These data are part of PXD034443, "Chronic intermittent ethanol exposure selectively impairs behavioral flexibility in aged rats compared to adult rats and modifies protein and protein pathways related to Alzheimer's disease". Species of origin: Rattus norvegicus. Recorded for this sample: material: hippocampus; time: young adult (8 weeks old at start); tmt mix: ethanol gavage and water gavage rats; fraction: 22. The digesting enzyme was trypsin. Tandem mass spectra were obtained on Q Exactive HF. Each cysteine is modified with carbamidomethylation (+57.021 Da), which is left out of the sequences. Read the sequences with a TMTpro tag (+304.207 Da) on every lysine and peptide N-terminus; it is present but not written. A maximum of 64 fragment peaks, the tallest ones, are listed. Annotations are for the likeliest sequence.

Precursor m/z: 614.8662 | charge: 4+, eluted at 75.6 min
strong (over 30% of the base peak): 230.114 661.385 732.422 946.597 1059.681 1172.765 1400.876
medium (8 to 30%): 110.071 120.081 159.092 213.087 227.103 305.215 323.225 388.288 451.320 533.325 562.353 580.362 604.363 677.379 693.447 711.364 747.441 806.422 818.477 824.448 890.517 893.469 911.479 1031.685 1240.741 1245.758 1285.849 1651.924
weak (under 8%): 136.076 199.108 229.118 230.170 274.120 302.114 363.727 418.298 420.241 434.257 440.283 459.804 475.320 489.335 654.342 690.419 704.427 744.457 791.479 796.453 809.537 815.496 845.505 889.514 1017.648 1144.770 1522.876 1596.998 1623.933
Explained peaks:
732.422 → b5
661.385 → b4
580.362 → y2
451.320 → y1
693.447 → y3
305.215 → whole tag
562.353 → y2-H2O
604.363 → b3
677.379 → int DEK
806.422 → int DEKE
533.325 → b2
420.241 → b1
704.427 → a5
845.505 → b6
Ranking: {"DLAGALDEKELIEK": "high"}
Mods: only the fixed ones | Elemental formula: C91[13C]21H189N19[15N]6O34 | Calculated monoisotopic mass: 2455.4355 Da | Precursor error: +0.1 ppm | Bond coverage: 9 of 13 | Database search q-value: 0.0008 | Protein match: Similar to ADP-ribosylation factor-like 10B (Predicted) (Arl8a, A6ICE2) | Position in protein: 133-146 | Organism: Rattus norvegicus